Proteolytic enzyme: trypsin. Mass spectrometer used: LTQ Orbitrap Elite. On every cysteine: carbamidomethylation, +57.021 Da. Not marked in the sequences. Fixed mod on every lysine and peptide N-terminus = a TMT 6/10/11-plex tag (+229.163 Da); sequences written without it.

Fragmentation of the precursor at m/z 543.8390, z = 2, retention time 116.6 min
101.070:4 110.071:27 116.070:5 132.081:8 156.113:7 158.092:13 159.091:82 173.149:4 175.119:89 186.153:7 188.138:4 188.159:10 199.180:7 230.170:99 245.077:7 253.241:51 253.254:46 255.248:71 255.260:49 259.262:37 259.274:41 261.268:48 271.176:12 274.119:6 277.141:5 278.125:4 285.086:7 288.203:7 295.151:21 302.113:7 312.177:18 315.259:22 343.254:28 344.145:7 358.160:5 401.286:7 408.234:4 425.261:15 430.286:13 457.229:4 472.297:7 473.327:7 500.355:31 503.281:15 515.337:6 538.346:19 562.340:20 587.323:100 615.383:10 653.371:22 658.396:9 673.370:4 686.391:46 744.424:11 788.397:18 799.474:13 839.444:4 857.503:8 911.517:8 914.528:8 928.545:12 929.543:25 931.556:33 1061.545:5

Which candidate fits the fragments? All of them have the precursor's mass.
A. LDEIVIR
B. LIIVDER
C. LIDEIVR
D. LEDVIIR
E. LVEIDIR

Option: D; peptide: LEDVIIR. Matched b and y fragment ions: 7 for A, 3 for B, 3 for C, 11 for D and 5 for E.

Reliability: fairly confident
Other candidates: IEDVILR (doubtful); IEDVLLR (doubtful)
What each peak is, assuming the first: y1 175.119, y2 288.203, y3 401.286, y4 500.355, y5 615.383, y6 744.424, b1 343.254, b2 472.297, b3 587.323, b4 686.391, b5 799.474, y1-NH3 158.092, y2-NH3 271.176, a1 315.259, a4 658.396, internal EDV 344.145, internal EDVI 457.229, tag ion 230.170